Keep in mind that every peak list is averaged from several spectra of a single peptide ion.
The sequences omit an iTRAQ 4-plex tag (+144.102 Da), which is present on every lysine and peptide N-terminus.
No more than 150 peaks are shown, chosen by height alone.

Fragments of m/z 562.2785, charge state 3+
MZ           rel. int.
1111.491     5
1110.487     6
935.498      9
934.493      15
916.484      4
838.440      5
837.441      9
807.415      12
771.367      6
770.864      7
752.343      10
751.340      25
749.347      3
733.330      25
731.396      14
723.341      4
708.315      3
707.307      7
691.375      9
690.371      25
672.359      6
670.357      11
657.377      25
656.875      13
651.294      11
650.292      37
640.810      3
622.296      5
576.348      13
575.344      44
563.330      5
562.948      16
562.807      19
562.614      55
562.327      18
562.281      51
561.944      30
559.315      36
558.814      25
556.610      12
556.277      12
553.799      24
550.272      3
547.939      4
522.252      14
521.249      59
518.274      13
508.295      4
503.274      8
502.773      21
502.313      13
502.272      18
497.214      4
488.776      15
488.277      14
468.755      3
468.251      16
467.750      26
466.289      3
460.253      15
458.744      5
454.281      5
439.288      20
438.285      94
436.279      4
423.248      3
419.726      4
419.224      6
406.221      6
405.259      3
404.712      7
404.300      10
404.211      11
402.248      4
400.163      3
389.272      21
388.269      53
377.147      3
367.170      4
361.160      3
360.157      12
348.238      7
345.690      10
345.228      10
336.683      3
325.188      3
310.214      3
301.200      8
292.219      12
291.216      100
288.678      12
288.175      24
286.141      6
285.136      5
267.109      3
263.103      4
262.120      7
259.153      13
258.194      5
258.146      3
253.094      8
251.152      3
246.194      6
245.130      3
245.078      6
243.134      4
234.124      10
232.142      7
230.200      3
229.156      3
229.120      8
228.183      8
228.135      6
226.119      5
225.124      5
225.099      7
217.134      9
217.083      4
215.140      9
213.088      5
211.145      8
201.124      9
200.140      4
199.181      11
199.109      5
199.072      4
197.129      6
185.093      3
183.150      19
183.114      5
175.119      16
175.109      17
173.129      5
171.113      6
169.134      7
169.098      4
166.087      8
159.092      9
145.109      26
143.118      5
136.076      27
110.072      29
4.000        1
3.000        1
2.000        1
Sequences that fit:
1. NFDETPFDHFK: confident
Modifications: only the fixed ones | Elemental formula: C73[13C]6H109N17[15N]2O22 | Monoisotopic mass: 1683.8137 Da | Matched intensity: 55% | Bond coverage: 10 of 10
Peak labels: 110.072 is imm(H) | 145.109 is whole tag | 171.113 is internal TP-CO | 199.109 is internal TP | 217.083 is internal DE-CO | 217.134 is internal PF-CO | 225.099 is internal DH-CO | 245.078 is internal DE | 245.130 is internal PF | 253.094 is internal DH | 259.153 is b1 | 263.103 is internal FD | 285.136 is internal HF | 288.175 is y3++ | 288.678 is y3++ isotope | 291.216 is y1 | 292.219 is y1 isotope | 336.683 is y4-H2O++ | 345.690 is y4++ | 360.157 is internal PFD | 361.160 is internal PFD isotope | 400.163 is internal FDH | 406.221 is b2 | 419.224 is y5++ | 419.726 is y5++ isotope | 438.285 is y2 | 439.288 is y2 isotope | 458.744 is y6-H2O++ | 467.750 is y6++ | 468.251 is y6++ isotope | 468.755 is y6++ 2nd isotope | 497.214 is internal PFDH | 518.274 is y7++ | 521.249 is b3 | 522.252 is b3 isotope | 556.277 is prec-H2O+++ | 556.610 is prec-H2O+++ isotope | 562.281 is prec+++ | 562.614 is prec+++ isotope | 562.948 is prec+++ 2nd isotope | 575.344 is y3 | 576.348 is y3 isotope | 622.296 is a4 | 650.292 is b4 | 651.294 is b4 isotope | 672.359 is y4-H2O | 690.371 is y4 | 691.375 is y4 isotope | 723.341 is a5 | 733.330 is b5-H2O | 751.340 is b5 | 752.343 is b5 isotope | 837.441 is y5 | 838.440 is y5 isotope | 916.484 is y6-H2O | 934.493 is y6 | 935.498 is y6 isotope | 1110.487 is b8 | 1111.491 is b8 isotope

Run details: Taxonomy: Plasmodium falciparum. Fragmentation type: HCD.